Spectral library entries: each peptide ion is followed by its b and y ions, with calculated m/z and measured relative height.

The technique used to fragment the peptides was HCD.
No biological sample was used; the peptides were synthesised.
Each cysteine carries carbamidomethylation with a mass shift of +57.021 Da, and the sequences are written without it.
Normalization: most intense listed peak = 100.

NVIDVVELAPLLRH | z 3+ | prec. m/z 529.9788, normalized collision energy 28
156.077 13 y1
214.119 100 b2
312.178 10 y2
318.203 63 y5^2
327.203 14 b3
353.722 10 y6^2
410.264 5 y7^2
425.262 7 y3
442.230 5 b4
474.785 9 y8^2
524.319 24 y9^2
538.346 4 y4
541.298 5 b5
573.853 14 y10^2
631.367 41 y11^2
635.399 93 y5
640.366 3 b6
687.909 100 y12^2
706.436 32 y6
737.443 2 y13^2
769.409 8 b7
819.520 15 y7
882.493 2 b8
948.562 17 y8
1047.631 7 y9

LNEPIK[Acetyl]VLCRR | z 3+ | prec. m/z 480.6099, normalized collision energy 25
175.119 2 y1
228.134 19 b2
352.205 2 y5^2
357.177 8 b3
437.258 4 y6^2
493.800 10 y7^2
542.326 100 y8^2
606.848 84 y9^2
663.869 74 y10^2

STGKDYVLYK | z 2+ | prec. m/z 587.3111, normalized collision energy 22
147.113 45 y1
189.087 23 b2
310.176 61 y2
374.203 4 b4
423.260 22 y3
432.727 5 b8^2
464.761 11 y7^2
489.230 18 b5
493.271 100 y8^2
514.258 5 b9^2
522.329 5 y4
543.795 38 y9^2
652.294 8 b6
685.392 23 y5
751.362 25 b7
800.419 43 y6
864.446 58 b8
928.514 5 y7
985.535 46 y8
1027.510 40 b9

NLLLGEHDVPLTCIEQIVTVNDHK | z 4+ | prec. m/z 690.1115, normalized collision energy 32
147.113 4 y1
228.134 55 b2
284.172 34 y2
341.218 41 b3
357.182 4 y6^2
399.199 7 y3
406.717 7 y7^2
446.730 2 b8^2
454.302 2 b4
463.259 4 y8^2
513.242 26 y4
527.288 4 y9^2
544.790 4 b10^2
589.642 3 y15^3
591.809 5 y10^2
601.332 2 b11^2
612.310 23 y5
648.351 4 y11^2
651.856 2 b12^2
706.693 1 y18^3
713.358 76 y6
728.367 6 y12^2
731.872 2 b13^2
768.714 2 y20^3
778.891 9 y13^2
788.414 2 b14^2
806.409 4 y21^3
812.426 100 y7
835.433 3 y14^2
844.104 6 y22^3
852.935 1 b15^2
883.959 17 y15^2
892.452 9 b8
925.510 37 y8
933.493 3 y16^2
973.506 2 b17^2
991.521 25 b9
1053.569 20 y9
1059.536 2 y18^2
1182.611 24 y10
1201.658 3 b11
1237.633 2 b22^2
1295.695 5 y11
1455.726 2 y12
1462.736 1 b13
1556.774 2 y13
1766.911 1 y15

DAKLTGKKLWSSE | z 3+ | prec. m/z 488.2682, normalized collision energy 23
148.060 100 y1
235.092 67 y2
571.340 33 b10^2
614.856 67 b11^2
638.867 67 y11^2
658.372 100 b12^2

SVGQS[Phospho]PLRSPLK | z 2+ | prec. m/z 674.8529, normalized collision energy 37
147.113 92 y1
187.108 46 b2
244.129 16 b3
260.197 28 y2
357.250 15 y3
405.763 14 y7^2
444.282 27 y4
600.383 19 y5
810.520 100 y7